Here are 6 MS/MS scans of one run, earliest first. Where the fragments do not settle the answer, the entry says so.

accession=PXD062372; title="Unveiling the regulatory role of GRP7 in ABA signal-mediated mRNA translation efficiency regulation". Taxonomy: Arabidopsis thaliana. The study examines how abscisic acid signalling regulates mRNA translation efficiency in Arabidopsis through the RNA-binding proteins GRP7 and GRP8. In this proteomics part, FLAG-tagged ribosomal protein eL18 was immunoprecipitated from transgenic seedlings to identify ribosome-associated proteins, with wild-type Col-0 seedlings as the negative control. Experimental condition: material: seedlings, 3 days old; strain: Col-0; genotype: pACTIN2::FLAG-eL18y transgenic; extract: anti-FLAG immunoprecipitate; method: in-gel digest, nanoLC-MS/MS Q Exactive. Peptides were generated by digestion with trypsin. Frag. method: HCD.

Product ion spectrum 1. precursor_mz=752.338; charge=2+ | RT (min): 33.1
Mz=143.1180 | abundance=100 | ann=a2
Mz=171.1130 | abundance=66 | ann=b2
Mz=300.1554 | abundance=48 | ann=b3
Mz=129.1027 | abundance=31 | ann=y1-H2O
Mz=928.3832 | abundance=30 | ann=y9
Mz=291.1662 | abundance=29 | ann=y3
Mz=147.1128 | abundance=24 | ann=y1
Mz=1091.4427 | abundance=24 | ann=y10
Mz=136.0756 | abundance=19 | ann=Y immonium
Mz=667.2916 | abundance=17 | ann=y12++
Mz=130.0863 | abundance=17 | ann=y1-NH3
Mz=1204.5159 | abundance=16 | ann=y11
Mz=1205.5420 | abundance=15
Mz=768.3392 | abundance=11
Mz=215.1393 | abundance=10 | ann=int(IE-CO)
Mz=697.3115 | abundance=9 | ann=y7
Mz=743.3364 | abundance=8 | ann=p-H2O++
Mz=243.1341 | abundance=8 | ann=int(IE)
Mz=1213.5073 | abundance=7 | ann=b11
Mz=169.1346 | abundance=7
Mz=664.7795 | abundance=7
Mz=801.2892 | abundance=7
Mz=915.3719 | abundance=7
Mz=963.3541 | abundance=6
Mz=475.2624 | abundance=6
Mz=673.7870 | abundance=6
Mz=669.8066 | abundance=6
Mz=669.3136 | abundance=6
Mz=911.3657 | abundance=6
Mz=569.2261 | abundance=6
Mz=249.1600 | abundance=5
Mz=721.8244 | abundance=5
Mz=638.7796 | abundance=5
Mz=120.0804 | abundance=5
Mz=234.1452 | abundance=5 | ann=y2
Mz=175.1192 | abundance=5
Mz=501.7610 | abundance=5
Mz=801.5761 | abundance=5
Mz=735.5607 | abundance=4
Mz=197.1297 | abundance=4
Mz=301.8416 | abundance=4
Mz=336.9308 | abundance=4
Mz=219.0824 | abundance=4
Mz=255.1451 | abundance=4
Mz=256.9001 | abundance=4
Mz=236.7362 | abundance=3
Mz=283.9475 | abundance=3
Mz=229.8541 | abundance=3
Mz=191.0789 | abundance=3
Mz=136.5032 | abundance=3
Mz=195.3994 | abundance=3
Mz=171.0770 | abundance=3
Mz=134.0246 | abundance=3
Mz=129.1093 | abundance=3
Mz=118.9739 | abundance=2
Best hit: GIELYC[Carbamidomethyl]APTADGSK and a sodium ion in place of a proton (+21.982 Da), position not fixed by the fragments
Confidence: fairly high, 90%

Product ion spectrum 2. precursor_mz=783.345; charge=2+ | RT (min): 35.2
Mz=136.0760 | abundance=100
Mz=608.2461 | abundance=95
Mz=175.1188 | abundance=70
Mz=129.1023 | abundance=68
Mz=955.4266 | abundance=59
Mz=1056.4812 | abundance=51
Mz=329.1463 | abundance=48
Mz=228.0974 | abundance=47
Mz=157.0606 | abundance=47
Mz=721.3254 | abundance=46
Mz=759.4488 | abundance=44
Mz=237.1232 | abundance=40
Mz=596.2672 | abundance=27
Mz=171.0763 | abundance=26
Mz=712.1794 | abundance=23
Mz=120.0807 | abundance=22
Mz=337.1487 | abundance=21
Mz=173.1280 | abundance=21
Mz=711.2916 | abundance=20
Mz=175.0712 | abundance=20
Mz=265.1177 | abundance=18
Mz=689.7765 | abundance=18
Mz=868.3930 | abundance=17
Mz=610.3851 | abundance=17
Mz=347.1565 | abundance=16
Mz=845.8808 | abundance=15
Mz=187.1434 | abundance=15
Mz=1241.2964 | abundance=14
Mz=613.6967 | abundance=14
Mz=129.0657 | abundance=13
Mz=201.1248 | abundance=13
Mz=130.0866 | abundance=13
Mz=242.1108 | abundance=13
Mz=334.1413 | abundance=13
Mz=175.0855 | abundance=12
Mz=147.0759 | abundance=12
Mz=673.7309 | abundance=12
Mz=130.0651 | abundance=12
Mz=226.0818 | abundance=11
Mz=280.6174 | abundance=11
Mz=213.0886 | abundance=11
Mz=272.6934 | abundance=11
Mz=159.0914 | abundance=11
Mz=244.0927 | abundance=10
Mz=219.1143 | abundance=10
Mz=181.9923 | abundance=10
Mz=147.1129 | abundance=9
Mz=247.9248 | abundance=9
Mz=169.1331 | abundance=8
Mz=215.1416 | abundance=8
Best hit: unknown

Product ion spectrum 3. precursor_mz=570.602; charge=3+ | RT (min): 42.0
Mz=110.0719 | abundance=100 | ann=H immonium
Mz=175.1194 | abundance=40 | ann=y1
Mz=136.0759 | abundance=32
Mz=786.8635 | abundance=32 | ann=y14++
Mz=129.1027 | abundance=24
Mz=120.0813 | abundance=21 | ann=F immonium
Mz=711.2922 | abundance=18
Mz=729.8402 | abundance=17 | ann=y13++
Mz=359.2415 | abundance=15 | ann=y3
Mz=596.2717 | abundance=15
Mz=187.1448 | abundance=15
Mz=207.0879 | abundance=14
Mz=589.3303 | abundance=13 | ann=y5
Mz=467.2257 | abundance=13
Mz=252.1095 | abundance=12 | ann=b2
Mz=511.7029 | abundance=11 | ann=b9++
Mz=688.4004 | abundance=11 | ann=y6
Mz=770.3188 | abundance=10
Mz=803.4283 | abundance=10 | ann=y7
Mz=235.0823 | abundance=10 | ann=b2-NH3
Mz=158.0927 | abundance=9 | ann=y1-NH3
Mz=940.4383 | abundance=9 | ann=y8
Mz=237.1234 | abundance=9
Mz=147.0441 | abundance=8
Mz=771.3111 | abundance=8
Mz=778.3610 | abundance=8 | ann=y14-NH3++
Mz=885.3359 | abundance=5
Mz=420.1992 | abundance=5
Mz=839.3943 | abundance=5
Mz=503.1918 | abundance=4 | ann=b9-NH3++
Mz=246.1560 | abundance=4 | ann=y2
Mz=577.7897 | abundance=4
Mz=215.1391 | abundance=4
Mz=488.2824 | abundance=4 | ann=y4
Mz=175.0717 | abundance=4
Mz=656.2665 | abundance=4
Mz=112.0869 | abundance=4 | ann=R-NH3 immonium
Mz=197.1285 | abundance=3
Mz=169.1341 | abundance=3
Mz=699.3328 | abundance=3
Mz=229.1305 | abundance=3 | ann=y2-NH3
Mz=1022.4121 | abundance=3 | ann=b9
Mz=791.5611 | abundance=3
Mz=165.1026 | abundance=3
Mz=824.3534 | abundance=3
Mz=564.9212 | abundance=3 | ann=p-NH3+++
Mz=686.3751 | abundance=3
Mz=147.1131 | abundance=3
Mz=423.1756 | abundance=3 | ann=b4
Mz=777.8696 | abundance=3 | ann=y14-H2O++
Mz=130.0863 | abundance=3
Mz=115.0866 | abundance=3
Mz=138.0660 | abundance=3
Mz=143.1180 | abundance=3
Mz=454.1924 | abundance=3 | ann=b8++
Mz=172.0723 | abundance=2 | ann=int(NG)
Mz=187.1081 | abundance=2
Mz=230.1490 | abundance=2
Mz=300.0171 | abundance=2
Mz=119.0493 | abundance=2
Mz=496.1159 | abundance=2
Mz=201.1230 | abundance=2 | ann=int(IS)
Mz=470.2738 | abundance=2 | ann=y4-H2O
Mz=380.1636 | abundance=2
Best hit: HNGNISFDDVTEIAR, carrying a sodium ion in place of a proton (+21.982 Da) at an undetermined site
Confidence: fairly high, 90%

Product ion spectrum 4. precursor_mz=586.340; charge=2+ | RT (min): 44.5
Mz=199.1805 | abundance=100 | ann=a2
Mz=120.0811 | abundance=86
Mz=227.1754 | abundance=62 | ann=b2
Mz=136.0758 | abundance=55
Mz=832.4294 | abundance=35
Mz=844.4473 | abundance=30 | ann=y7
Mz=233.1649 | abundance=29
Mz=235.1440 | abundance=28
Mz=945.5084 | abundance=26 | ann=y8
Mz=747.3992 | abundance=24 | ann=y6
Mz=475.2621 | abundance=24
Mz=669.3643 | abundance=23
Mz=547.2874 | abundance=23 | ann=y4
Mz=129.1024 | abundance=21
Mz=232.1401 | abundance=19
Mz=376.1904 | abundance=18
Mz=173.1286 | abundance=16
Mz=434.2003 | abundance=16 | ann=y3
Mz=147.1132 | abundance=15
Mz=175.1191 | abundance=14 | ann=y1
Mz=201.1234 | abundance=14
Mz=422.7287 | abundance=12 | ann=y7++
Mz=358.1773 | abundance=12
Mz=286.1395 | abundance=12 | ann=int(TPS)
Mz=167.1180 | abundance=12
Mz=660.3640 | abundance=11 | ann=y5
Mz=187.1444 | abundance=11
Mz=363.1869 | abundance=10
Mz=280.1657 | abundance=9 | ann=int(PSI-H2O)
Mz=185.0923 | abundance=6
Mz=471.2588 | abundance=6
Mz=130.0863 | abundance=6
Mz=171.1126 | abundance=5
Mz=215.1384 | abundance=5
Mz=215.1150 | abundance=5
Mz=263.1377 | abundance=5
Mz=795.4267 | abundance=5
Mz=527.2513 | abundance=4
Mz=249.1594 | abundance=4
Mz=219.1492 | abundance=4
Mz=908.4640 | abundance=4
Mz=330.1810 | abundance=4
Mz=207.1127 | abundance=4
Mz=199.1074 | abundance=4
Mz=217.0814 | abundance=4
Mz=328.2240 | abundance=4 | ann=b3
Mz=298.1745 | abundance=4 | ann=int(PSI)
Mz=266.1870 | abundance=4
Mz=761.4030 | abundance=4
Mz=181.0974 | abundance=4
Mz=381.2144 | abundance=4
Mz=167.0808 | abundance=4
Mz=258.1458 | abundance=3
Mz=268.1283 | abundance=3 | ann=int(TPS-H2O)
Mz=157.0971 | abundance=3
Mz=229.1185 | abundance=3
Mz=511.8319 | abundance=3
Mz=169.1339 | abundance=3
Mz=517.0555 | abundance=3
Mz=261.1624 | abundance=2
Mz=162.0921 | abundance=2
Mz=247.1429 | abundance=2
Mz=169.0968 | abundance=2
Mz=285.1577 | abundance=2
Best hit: LITPSILSD[Carbamidomethyl]R
Confidence: medium, 65%

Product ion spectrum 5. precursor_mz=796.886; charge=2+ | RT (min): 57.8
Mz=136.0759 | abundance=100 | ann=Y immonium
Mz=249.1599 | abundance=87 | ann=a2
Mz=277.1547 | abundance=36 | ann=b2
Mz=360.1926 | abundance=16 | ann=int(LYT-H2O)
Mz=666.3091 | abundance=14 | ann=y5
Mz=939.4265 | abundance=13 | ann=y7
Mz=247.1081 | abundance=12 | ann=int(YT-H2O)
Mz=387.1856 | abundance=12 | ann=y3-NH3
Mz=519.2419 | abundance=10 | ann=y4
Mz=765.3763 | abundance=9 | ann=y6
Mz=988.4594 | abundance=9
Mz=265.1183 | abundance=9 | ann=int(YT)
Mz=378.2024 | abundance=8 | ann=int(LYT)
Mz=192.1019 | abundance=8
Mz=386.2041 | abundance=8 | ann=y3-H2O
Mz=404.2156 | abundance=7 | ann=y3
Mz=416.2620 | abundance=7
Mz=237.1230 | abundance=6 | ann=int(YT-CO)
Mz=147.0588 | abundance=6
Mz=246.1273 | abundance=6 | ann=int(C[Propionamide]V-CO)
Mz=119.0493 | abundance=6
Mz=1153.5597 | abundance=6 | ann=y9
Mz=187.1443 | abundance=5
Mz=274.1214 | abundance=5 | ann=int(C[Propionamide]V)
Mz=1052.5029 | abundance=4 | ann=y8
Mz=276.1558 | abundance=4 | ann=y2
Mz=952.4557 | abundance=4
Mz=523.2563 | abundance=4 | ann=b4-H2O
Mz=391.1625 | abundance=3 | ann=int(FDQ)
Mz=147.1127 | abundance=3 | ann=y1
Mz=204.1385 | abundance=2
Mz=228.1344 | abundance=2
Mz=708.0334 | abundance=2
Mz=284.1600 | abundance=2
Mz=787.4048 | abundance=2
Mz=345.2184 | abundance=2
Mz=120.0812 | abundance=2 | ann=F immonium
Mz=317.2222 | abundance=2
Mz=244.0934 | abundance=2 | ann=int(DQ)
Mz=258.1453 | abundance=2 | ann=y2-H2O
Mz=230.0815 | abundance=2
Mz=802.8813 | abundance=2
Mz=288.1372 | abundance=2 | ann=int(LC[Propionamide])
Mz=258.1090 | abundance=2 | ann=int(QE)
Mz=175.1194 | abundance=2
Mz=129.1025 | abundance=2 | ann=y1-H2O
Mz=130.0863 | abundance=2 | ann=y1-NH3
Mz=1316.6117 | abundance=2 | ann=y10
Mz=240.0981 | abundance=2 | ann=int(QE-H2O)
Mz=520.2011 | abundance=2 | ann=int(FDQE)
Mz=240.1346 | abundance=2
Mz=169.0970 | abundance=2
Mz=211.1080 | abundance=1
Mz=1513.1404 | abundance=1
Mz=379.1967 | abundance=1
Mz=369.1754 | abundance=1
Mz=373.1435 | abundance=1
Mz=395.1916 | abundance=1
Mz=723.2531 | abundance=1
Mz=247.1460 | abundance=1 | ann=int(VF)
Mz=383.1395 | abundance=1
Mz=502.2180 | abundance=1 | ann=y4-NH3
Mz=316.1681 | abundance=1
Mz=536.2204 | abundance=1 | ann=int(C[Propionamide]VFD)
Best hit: YLYTLC[Propionamide]VFDQEK
Confidence: fairly high, 90%
Bonds covered: 10 of 11
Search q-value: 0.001
Residues whose order the peaks leave open: Y1-L2

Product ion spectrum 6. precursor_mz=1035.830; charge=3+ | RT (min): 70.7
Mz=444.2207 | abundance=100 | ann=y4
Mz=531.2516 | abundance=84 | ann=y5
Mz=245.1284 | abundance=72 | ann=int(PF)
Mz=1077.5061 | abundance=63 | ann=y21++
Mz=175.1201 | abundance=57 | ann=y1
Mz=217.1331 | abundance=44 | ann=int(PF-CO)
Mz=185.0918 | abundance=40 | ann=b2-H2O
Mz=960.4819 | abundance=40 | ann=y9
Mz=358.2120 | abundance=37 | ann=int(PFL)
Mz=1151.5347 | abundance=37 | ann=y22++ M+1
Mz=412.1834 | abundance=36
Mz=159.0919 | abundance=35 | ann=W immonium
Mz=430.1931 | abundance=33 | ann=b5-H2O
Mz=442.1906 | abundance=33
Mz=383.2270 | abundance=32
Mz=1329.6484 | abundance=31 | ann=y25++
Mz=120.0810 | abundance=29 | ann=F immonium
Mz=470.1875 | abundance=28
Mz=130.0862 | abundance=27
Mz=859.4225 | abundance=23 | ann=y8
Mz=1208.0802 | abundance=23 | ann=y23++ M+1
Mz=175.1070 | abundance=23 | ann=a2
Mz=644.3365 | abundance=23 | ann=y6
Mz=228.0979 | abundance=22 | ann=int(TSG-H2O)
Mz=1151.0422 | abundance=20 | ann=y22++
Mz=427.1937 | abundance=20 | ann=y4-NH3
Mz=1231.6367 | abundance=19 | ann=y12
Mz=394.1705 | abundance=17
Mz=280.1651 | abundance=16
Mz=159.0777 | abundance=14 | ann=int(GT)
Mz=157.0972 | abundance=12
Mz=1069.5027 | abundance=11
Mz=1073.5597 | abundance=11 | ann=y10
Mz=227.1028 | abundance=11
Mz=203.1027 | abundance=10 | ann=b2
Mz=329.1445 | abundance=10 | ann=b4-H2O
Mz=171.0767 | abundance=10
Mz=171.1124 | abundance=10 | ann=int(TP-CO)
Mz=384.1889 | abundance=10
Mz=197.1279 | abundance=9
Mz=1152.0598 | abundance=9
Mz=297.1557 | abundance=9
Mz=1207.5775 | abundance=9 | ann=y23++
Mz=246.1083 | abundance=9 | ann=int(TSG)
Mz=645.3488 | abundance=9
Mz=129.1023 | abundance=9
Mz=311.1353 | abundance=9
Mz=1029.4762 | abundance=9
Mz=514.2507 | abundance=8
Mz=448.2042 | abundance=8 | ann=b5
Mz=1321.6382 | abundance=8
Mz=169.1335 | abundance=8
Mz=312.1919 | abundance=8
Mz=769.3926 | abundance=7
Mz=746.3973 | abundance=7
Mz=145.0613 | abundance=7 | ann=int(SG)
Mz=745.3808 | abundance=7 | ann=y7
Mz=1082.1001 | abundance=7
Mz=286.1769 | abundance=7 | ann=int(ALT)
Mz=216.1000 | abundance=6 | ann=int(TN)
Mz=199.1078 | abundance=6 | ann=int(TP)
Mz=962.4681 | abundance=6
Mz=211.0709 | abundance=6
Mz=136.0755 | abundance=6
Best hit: TTSGTPFLFPTTGTGAWESALTNTLSPGDR and a sodium ion in place of a proton (+21.982 Da), position not fixed by the fragments
Confidence: low, 40%